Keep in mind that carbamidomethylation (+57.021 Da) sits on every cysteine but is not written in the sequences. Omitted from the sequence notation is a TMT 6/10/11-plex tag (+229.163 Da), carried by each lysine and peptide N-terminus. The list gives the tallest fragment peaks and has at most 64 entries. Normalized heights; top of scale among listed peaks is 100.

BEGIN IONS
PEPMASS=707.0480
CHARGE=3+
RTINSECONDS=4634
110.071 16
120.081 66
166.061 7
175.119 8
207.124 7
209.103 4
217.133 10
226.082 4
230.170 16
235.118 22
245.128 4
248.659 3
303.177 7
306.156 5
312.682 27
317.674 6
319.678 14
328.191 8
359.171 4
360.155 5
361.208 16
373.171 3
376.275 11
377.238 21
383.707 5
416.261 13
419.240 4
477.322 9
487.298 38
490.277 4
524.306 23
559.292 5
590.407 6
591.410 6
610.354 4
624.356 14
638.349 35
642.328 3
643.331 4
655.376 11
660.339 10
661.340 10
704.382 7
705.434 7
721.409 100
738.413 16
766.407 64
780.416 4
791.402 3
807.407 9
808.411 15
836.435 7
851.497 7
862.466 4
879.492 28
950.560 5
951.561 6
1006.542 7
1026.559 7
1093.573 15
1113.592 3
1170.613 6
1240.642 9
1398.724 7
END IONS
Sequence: FFNQLFSGLDPHALAGR
How sure: 99%
Molecular formula: C96[13C]4H148N25[15N]O25; Theoretical neutral mass: 2118.1213 Da; Precursor mass error: +0.4 ppm; Explained intensity: 78%; From protein: Cysteine sulfinic acid decarboxylase (Csad, Q9DBE0); Protein's organism: Mus musculus
Peak labels: 110.071 immonium H, 120.081 immonium F, 175.119 y1+, 207.124 internal PH-CO, 209.103 internal HA, 230.170 whole tag, 235.118 internal PH, 303.177 y3+, 306.156 internal PHA, 312.682 y6++, 361.208 y7++, 373.171 internal SGLD, 377.238 b1+, 416.261 y4+, 419.240 internal PHAL, 487.298 y5+, 490.277 internal PHALA, 524.306 b2+, 610.354 a3+, 624.356 y6+, 638.349 b3+, 704.382 y7-NH3+, 721.409 y7+, 738.413 a4+, 766.407 b4+, 808.411 b12-NH3++, 836.435 y8+, 851.497 a5+, 862.466 b5-NH3+, 879.492 b5+, 1006.542 y10+, 1026.559 b6+, 1093.573 y11+, 1113.592 b7+, 1170.613 b8+, 1240.642 y12+, 1398.724 b10+

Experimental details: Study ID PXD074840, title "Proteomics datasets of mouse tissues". organism=Mus musculus. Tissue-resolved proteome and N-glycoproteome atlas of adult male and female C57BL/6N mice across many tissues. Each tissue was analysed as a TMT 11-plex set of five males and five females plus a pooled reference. The proteins were cleaved with trypsin. Precursors were fragmented using HCD; instrument: Orbitrap Exploris 240.